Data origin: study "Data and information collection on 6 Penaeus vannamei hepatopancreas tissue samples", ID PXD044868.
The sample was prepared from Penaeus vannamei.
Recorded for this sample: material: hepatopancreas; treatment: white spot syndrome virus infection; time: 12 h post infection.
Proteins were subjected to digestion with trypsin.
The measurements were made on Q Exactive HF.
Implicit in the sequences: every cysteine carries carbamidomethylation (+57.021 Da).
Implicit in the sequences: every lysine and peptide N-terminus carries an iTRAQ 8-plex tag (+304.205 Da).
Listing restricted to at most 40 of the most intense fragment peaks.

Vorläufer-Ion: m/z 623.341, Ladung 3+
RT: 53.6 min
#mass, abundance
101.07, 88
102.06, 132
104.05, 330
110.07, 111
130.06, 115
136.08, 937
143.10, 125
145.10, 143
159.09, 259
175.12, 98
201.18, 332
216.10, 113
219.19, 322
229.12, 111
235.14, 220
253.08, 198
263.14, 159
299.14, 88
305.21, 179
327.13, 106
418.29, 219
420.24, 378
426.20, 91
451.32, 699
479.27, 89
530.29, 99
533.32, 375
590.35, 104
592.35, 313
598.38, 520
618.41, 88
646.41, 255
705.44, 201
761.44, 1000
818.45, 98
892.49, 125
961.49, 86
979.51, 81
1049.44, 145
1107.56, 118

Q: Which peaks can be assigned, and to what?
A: 451.32 = y1, 598.38 = y2, 420.24 = b1, 533.32 = b2, 646.41 = b3, 761.44 = b4, 892.49 = b5, 979.51 = b6, 1107.56 = b7, 961.49 = b6-H2O, 618.41 = a3, 216.10 = internal-SQ, 229.12 = internal-LD, 101.07 = immonium Q, 104.05 = immonium M, 136.08 = immonium Y

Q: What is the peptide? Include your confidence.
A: DLLDMSQYFK
Posterior probability: 0.99

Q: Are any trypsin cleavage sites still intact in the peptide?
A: Count: 0.